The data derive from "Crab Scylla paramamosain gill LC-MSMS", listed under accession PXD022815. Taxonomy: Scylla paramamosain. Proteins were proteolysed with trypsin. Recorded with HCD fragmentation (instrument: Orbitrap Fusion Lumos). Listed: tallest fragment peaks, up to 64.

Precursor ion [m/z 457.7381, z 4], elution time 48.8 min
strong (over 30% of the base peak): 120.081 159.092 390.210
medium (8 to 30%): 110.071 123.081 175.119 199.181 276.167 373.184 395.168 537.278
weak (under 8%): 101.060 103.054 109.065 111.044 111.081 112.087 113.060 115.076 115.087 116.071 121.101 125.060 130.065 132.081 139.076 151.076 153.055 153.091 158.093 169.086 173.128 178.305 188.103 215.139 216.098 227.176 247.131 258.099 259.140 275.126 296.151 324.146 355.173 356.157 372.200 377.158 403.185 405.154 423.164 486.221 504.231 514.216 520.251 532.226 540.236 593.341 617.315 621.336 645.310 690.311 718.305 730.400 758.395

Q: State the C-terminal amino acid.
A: Arginine, R.

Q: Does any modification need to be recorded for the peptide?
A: No, there is none to report.

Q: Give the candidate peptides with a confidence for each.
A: LLEQHHWFSLFNTR
Conf.: 0.99

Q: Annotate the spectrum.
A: {"110.07": "imm. H", "112.09": "imm. R-NH3", "120.08": "imm. F", "158.09": "y1-NH3", "159.09": "imm. W", "175.12": "y1", "188.10": "internal NT-CO", "199.18": "a2", "216.10": "internal NT", "227.18": "b2", "247.13": "internal HH-CO", "259.14": "y2-NH3", "275.13": "internal HH", "276.17": "y2", "296.15": "internal HW-CO", "324.15": "internal HW", "372.20": "y3-H2O", "373.18": "y3-NH3", "377.16": "internal EQH-H2O", "390.21": "y3", "395.17": "internal EQH", "403.19": "internal QHH", "520.25": "y4-NH3", "532.23": "internal EQHH", "537.28": "y4", "593.34": "a5", "621.34": "b5", "730.40": "a6", "758.40": "b6"}

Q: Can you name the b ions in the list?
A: b2, b5 and b6.

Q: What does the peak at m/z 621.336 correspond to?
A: At m/z 621.336 the ion is b5, which denotes the first 5 residues (LLEQH), charge 1+.

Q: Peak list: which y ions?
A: y1, y2, y3 and y4.

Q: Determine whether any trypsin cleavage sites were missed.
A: It has none.